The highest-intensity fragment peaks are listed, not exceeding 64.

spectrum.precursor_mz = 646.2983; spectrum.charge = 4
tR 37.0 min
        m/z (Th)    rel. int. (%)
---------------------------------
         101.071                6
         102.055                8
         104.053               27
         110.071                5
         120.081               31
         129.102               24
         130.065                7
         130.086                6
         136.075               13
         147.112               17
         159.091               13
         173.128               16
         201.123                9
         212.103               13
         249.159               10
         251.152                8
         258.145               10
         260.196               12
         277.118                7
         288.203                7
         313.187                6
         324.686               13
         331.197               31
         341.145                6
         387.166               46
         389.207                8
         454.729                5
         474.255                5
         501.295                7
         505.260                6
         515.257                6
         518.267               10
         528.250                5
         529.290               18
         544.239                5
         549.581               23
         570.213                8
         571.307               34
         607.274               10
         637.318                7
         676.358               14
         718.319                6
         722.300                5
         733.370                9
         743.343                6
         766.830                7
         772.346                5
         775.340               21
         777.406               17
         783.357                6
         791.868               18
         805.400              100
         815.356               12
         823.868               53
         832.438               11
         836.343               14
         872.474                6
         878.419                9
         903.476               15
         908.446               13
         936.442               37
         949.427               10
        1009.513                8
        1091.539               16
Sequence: LRC[Carbamidomethyl]VFEMPNENDKLNDM[Oxidation]EPSK (99%)
Modified residues: carbamidomethylation on C3 and oxidation on M17
Elemental formula: C107H172N30O38S3
Mass error: +1.2 ppm
Backbone bonds with an ion: 12 of 20
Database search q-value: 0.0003
Protein: Vesicle-associated membrane protein-associated protein A (VAPA, Q9P0L0)
Measured neutral mass: 2581.164 Da
Order not shown by the fragments: L1-V4, E10-K13, M17-E18, P19-S20
Explained peaks:
147.112  y1 +K
331.197  y3 +PS
607.274  y5 +M[Oxidation]E
722.300  y6 +D
836.343  y7 +N
949.427  y8 +L
718.319  y12^2+
775.340  y13^2+ +N
823.868  y14^2+ +P
549.581  y14^3+
529.290  b4
676.358  b5 +F
805.400  b6 +E
936.442  b7 +M
129.102  y1-H2O
130.086  y1-NH3
313.187  y3-H2O
772.346  y7-CH4SO
743.343  y13-CH4SO^2+
766.830  y13-NH3^2+
791.868  y14-CH4SO^2+
815.356  y14-NH3^2+
501.295  a4
777.406  a6
908.446  a7
212.103  internal-PN
277.118  internal-FE
341.145  internal-PNE
570.213  internal-PNEND
102.055  imm E
104.053  imm M
120.081  imm F

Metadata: The specimen is from Homo sapiens. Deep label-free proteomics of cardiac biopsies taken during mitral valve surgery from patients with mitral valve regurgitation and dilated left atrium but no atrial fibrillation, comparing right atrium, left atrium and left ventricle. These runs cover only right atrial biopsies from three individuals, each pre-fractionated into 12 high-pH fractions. The sample: material: right atrium biopsy; clinical group: mitral valve regurgitation; fraction: 1. Protein cleavage by trypsin. Data were collected with HCD fragmentation on Q Exactive.